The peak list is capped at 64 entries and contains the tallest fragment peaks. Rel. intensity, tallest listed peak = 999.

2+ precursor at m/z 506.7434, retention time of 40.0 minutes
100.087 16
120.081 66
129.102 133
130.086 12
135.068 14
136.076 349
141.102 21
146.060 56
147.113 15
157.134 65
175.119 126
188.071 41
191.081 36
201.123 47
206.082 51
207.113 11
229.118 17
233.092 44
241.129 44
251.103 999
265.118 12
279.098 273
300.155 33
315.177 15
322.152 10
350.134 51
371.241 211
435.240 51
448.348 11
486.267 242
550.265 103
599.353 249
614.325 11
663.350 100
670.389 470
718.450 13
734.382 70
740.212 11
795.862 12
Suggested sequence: DYAIDIM(ox)R (firm, 99%)
PTMs: oxidation on M7; Precursor mass error: +2.7 ppm; Matched intensity: 83%; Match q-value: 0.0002; Residues whose order the peaks leave open: D1-Y2
Interpreted peaks: imm. Y at 136.076 | y(1) at 175.119 | internal ID-CO at 201.123 | internal ID at 229.118 | a(2) at 251.103 | b(2) at 279.098 | internal AID at 300.155 | y(2) at 322.152 | b(3) at 350.134 | y(3)-CH4SO at 371.241 | y(3) at 435.240 | y(4)-CH4SO at 486.267 | y(4) at 550.265 | y(5)-CH4SO at 599.353 | y(5) at 663.350 | y(6)-CH4SO at 670.389 | y(6) at 734.382

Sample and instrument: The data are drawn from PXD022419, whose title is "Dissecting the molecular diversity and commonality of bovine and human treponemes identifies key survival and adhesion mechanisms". The enzyme used for digestion was trypsin. The experiment used Q Exactive as its mass spectrometer.